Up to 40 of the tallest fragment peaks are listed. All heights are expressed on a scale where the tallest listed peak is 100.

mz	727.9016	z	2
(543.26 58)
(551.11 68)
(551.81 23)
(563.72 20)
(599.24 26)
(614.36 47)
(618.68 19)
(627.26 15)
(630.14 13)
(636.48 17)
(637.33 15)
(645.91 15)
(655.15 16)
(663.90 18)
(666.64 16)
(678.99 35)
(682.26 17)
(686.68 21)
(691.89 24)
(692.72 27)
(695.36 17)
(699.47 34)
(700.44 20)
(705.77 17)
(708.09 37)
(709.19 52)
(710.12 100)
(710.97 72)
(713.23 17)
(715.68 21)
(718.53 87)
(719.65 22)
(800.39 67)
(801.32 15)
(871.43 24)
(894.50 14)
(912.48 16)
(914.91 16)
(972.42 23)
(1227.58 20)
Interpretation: VQAALTAADAPASLR
Reliability: 90%
Next best: none found
Calculated mass: 1453.7889 Da
Observed mass: 1453.789 Da
Annotated peaks:
(543.26 58) "y5"
(551.11 68) "unassigned"
(551.81 23) "unassigned"
(563.72 20) "unassigned"
(599.24 26) "unassigned"
(614.36 47) "y6"
(618.68 19) "unassigned"
(627.26 15) "unassigned"
(630.14 13) "unassigned"
(636.48 17) "unassigned"
(637.33 15) "unassigned"
(645.91 15) "unassigned"
(655.15 16) "unassigned"
(663.90 18) "unassigned"
(666.64 16) "unassigned"
(678.99 35) "unassigned"
(682.26 17) "unassigned"
(686.68 21) "unassigned"
(691.89 24) "unassigned"
(692.72 27) "unassigned"
(695.36 17) "unassigned"
(699.47 34) "unassigned"
(700.44 20) "unassigned"
(705.77 17) "unassigned"
(708.09 37) "unassigned"
(709.19 52) "unassigned"
(710.12 100) "unassigned"
(710.97 72) "unassigned"
(713.23 17) "unassigned"
(715.68 21) "unassigned"
(718.53 87) "precursor-H2O++"
(719.65 22) "unassigned"
(800.39 67) "y8"
(801.32 15) "y8 iso1"
(871.43 24) "y9"
(894.50 14) "b10-H2O"
(912.48 16) "b10"
(914.91 16) "unassigned"
(972.42 23) "y10"
(1227.58 20) "y13"

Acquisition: Proteolysis: trypsin. Fragmented by CID. Expect fragment mass errors of up to 0.5 m/z.